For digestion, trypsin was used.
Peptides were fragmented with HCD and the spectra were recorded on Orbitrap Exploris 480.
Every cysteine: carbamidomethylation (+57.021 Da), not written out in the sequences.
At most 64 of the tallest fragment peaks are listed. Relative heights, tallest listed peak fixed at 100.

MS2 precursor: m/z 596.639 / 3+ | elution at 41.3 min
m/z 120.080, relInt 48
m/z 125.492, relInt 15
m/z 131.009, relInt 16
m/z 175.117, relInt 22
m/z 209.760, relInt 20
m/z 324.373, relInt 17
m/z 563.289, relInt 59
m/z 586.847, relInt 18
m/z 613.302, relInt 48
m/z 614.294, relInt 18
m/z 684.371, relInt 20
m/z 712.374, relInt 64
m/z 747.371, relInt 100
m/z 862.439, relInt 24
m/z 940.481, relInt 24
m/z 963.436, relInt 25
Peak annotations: 120.080 F immonium | 175.117 y1 | 563.289 y5 | 613.302 b6 | 684.371 a7 | 712.374 b7 | 747.371 y7 | 940.481 b9 | 963.436 y9
Proposed sequence: HGIGTFVLDTPSPSGFR
Estimated probability: 0.90
Theoretical neutral mass: 1786.9002 Da; Matched intensity: 76%; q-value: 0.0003; Order not shown by the fragments: H1-F6, P11-S12, P13-F16